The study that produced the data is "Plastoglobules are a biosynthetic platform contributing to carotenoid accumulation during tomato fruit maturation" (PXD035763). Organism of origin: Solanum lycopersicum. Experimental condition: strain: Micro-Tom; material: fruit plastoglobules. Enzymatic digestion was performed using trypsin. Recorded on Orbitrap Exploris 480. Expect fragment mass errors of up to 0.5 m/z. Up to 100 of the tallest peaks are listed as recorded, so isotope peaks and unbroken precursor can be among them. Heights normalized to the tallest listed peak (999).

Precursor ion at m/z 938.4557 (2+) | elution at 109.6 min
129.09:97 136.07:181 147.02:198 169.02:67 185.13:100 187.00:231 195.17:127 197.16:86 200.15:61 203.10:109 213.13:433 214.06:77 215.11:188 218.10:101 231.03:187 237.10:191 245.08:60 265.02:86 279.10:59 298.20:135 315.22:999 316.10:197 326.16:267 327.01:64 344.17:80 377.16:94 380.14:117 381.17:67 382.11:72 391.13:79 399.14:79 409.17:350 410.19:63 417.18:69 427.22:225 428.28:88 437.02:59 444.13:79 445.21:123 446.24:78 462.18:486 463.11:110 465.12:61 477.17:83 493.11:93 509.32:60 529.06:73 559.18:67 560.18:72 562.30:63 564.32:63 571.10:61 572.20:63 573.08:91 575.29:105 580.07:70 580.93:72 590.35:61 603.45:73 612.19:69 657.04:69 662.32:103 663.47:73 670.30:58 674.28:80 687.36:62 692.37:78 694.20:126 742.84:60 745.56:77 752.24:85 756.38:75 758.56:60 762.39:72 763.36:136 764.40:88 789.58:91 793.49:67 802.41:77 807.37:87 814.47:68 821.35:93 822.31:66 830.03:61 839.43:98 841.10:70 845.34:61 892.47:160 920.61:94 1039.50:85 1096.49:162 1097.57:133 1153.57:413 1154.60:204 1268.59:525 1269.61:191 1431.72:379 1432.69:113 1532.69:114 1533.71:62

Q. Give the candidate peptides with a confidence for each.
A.
1) ETLTYDGGFETSLFPAK (confident, 99%)

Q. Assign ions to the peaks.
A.
147.02 y1
218.10 y2
315.22 y3
462.18 y4
575.29 y5
662.32 y6
763.36 y7
892.47 y8
1039.50 y9
1096.49 y10
1153.57 y11
1268.59 y12
1431.72 y13
1532.69 y14
231.03 b2
344.17 b3
445.21 b4
129.09 y1-H2O
200.15 y2-H2O
298.20 y3-NH3
444.13 y4-H2O
213.13 b2-H2O
326.16 b3-H2O
427.22 b4-H2O
590.35 b5-H2O
762.39 b7-H2O
203.10 a2
417.18 a4
752.24 a7
136.07 imm(Y)
428.28 b4-H2O iso1
463.11 y4 iso1
1097.57 y10 iso1
1154.60 y11 iso1
1269.61 y12 iso1
1432.69 y13 iso1

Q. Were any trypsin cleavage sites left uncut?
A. There are none.

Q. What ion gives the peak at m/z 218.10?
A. m/z 218.10 = y2; the last 2 residues (AK), charge 1+.

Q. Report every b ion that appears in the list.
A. b2, b3 and b4.